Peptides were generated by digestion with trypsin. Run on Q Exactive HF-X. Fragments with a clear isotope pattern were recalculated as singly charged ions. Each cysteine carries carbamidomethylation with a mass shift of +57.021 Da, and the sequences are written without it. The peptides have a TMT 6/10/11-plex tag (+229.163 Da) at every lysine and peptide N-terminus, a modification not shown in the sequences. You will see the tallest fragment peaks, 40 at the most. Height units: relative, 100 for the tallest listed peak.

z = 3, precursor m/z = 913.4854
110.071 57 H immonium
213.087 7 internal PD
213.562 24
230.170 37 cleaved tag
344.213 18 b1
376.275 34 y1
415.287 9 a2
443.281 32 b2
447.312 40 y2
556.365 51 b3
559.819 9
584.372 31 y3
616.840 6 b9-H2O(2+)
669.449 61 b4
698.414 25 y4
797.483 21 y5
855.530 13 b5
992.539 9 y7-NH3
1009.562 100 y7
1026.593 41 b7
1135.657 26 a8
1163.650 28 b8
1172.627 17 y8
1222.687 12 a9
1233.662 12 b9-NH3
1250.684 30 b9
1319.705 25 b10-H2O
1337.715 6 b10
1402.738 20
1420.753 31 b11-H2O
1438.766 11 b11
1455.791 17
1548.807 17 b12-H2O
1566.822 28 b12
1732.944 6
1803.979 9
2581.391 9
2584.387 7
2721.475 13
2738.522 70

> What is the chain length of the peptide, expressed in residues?
20 residues in total.

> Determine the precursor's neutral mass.
2737.434 Da, calculated as (m/z − 1.00728) × 3.

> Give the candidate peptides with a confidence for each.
{"NVIIWGNHSSTQYPDVNHAK": 0.99}